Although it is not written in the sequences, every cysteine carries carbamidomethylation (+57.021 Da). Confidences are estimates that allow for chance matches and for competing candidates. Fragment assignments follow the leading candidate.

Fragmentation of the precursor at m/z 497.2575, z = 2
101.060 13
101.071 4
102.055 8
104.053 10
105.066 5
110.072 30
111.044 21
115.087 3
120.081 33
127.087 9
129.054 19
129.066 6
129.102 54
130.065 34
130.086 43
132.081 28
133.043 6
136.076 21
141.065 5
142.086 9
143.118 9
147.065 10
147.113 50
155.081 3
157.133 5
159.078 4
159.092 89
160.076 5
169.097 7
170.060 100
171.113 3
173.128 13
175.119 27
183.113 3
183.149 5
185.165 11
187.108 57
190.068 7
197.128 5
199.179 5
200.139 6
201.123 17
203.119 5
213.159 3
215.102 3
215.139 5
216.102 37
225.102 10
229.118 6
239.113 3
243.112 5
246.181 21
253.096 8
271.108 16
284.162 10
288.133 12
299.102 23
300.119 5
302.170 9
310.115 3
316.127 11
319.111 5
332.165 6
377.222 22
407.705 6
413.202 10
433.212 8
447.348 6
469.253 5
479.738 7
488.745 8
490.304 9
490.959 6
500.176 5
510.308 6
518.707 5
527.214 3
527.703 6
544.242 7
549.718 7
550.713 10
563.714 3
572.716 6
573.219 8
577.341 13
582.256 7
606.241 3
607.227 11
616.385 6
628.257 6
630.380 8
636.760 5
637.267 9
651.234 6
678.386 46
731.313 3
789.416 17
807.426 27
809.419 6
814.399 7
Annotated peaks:
147.113  y1
246.181  y2
377.222  y3
490.304  y4
577.341  y5
678.386  y6
807.426  y7
316.127  b2
129.102  y1-H2O
130.086  y1-NH3
789.416  y7-H2O
288.133  a2
488.745  parent-NH3++
284.162  TSI-H2O internal
302.170  TSI internal
332.165  SIM internal
433.212  TSIM internal
102.055  imm(E)
104.053  imm(M)
159.092  imm(W)
Putative peptide: WETSIMVK
ID confidence: secure, 99%
Mods: none | Molecular formula: C45H72N10O13S | Theoretical neutral mass: 992.5001 Da | Error: +0.3 ppm | Intensity explained: 35% | Species: Homo sapiens

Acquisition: The sample was taken from Homo sapiens. Conditions of this sample: material: ejaculated spermatozoa. enzyme=trypsin. Fragmentation by HCD.